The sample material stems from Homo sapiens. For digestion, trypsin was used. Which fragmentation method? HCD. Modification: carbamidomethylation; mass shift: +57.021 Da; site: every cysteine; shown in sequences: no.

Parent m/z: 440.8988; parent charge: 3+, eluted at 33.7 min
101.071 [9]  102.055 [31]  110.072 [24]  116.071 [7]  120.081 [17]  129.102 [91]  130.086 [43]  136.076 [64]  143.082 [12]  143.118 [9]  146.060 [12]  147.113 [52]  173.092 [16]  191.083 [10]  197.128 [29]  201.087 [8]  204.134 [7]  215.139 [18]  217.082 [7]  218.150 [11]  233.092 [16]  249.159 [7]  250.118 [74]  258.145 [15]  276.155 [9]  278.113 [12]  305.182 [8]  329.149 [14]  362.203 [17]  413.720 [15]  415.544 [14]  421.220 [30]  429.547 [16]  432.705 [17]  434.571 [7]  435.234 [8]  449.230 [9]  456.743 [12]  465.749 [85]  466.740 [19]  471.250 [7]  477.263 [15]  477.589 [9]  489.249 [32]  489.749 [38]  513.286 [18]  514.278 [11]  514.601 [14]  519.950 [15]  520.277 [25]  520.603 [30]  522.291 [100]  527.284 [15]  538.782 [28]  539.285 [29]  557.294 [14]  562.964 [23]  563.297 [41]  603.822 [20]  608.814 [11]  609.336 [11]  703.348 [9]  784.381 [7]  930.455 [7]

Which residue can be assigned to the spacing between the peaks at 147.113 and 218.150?
The gap comes to 71.037. The residue that fits is alanine (A), residue mass 71.037.

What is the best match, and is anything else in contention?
{"NYIARFGHGSAK": 0.99}

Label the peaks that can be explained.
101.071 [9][none]  102.055 [31][none]  110.072 [24][imm(H)]  116.071 [7][none]  120.081 [17][imm(F)]  129.102 [91][y1-H2O]  130.086 [43][y1-NH3]  136.076 [64][imm(Y)]  143.082 [12][none]  143.118 [9][none]  146.060 [12][none]  147.113 [52][y1]  173.092 [16][y4-NH3²⁺]  191.083 [10][none]  197.128 [29][none]  201.087 [8][none]  204.134 [7][none]  215.139 [18][none]  217.082 [7][none]  218.150 [11][y2]  233.092 [16][none]  249.159 [7][none]  250.118 [74][a2]  258.145 [15][none]  276.155 [9][none]  278.113 [12][b2]  305.182 [8][y3]  329.149 [14][none]  362.203 [17][y4]  413.720 [15][none]  415.544 [14][none]  421.220 [30][y8-H2O²⁺]  429.547 [16][none]  432.705 [17][none]  434.571 [7][none]  435.234 [8][none]  449.230 [9][none]  456.743 [12][y9-H2O²⁺]  465.749 [85][y9²⁺]  466.740 [19][none]  471.250 [7][none]  477.263 [15][none]  477.589 [9][none]  489.249 [32][none]  489.749 [38][none]  513.286 [18][y10-H2O²⁺]  514.278 [11][none]  514.601 [14][none]  519.950 [15][none]  520.277 [25][none]  520.603 [30][none]  522.291 [100][y10²⁺]  527.284 [15][none]  538.782 [28][none]  539.285 [29][none]  557.294 [14][none]  562.964 [23][none]  563.297 [41][none]  603.822 [20][y11²⁺]  608.814 [11][none]  609.336 [11][none]  703.348 [9][y7]  784.381 [7][none]  930.455 [7][none]

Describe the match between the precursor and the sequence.
The calculated m/z equals 440.8984; accordingly, the error equals +0.8 ppm.

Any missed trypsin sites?
1, C-terminal to R5.